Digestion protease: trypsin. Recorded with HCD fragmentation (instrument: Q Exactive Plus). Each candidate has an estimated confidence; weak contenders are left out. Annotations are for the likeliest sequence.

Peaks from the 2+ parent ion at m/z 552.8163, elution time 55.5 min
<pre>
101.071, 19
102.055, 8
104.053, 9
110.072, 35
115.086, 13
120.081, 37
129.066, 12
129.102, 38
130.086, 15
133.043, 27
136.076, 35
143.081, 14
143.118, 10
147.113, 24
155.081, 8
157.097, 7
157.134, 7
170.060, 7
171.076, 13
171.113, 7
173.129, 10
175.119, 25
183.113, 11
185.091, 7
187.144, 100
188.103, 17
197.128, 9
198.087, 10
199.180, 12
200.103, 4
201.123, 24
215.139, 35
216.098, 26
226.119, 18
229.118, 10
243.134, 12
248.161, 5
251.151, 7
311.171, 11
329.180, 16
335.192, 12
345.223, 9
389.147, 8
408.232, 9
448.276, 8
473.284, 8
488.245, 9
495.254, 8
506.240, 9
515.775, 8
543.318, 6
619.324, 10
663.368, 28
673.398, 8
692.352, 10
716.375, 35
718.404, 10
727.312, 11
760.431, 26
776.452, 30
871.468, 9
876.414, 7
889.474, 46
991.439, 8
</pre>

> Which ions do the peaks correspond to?
| m/z | ion |
|---|---|
| 147.113 | y1 |
| 248.161 | y2 |
| 335.192 | y3 |
| 448.276 | y4 |
| 663.368 | y6 |
| 776.452 | y7 |
| 216.098 | b2 |
| 329.180 | b3 |
| 129.102 | y1-H2O |
| 130.086 | y1-NH3 |
| 198.087 | b2-H2O |
| 311.171 | b3-H2O |
| 188.103 | a2 |
| 101.071 | imm. Q |

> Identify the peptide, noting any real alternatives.
1) NTLLSQISTK | very high

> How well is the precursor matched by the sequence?
The mass error is -0.5 ppm, as the calculated m/z is 552.8166.

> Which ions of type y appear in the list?
y1, y2, y3, y4, y6 and y7.